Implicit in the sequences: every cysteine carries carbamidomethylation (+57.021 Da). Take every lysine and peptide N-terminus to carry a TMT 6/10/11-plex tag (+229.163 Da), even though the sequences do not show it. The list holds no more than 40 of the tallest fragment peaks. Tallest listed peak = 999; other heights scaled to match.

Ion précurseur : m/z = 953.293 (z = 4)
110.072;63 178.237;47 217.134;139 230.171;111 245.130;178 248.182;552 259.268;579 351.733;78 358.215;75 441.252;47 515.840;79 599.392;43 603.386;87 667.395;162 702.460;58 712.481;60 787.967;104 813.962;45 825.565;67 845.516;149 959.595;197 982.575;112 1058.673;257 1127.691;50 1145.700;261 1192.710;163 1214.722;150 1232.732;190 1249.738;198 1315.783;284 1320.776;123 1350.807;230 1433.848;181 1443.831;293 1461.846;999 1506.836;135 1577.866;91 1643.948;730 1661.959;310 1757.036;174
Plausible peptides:
* KDLSGVSSTQISLPFITAGEAGPLHLELTLTR, probability 0.99
Explained intensity: 74%
Species: Bacillus subtilis
Neutral mass: 3809.143 Da
Order not fixed by the main ion series: K1-D2, L3-G5, L13-T17, G19-E20, P23-L24, L26-E27, L28-R32
Explained peaks: imm(H) = 110.072; int PF-CO = 217.134; intact tag = 230.171; int PF = 245.130; b2^2 = 351.733; int LPF = 358.215; y5 = 603.386; b9^2 = 667.395; b2 = 702.460; b11^2 = 787.967; y7 = 845.516; b5 = 959.595; y8 = 982.575; b6 = 1058.673; b7-H2O = 1127.691; b7 = 1145.700; y10 = 1192.710; b8-H2O = 1214.722; b8 = 1232.732; y11 = 1249.738; y12 = 1320.776; a10 = 1433.848; b10-H2O = 1443.831; b10 = 1461.846; y14 = 1506.836; y15 = 1577.866; b12-H2O = 1643.948; b12 = 1661.959; b13-H2O = 1757.036

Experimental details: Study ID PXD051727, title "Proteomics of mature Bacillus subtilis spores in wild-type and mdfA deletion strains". The sample material stems from Bacillus subtilis PY79. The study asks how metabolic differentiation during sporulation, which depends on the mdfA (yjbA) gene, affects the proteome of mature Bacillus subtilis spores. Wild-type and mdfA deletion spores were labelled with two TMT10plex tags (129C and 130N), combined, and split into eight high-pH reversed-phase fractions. Sample conditions: strain: PY79; material: mature spores; extract: high pH reversed-phase peptide fraction; fraction: 8. Digest: trypsin. Mass spectrometer used: Orbitrap Fusion.